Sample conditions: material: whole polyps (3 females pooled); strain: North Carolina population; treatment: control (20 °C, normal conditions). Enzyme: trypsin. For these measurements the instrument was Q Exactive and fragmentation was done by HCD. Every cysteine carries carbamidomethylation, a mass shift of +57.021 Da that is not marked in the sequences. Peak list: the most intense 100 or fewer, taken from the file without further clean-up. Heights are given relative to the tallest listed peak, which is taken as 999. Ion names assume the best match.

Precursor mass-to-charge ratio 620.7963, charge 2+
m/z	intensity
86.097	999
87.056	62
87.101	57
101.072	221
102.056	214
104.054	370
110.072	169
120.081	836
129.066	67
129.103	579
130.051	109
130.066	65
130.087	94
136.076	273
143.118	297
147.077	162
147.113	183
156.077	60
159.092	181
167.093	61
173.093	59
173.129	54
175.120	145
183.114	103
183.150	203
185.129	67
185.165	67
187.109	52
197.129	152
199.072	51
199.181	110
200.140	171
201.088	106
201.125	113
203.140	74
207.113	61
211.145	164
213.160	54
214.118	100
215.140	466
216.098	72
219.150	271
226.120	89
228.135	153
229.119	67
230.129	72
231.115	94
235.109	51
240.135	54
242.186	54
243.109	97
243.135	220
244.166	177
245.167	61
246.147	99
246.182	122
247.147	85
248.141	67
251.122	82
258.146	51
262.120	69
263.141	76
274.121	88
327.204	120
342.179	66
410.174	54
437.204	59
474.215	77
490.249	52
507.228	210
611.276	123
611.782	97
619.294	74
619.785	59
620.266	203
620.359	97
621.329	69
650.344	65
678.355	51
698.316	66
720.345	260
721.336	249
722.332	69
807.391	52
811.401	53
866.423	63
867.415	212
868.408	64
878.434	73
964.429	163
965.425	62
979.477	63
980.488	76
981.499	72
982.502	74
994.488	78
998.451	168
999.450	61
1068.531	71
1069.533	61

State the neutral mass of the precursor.
1239.578 Da, from (m/z − 1.00728) × 2.

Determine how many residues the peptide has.
It has 10 residues.

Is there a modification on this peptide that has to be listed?
None.

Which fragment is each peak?
y1 +K at 147.113, y2 +V at 246.182, y4 +ED at 490.249, y6 +TE at 720.345, y7 +F at 867.415, y8 +M at 998.451, b2 +EI at 243.135, y1-H2O at 129.103, y1-NH3 at 130.087, a1 at 102.056, a2 at 215.140, Imm-L/I at 86.097, Imm-M at 104.054, Imm-F at 120.081, Imm-L/I M+1 at 87.101, y8 M+1 at 999.450

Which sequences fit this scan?
#1 EIMFTEEDVK (very high, 99%)

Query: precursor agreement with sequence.
From the calculated m/z, 620.7919, an error of +7.0 ppm follows.

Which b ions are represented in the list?
b2.

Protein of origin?
non-specific serine/threonine protein kinase (NEMVEDRAFT_v1g135493, A7SWM6), residues 103 to 112.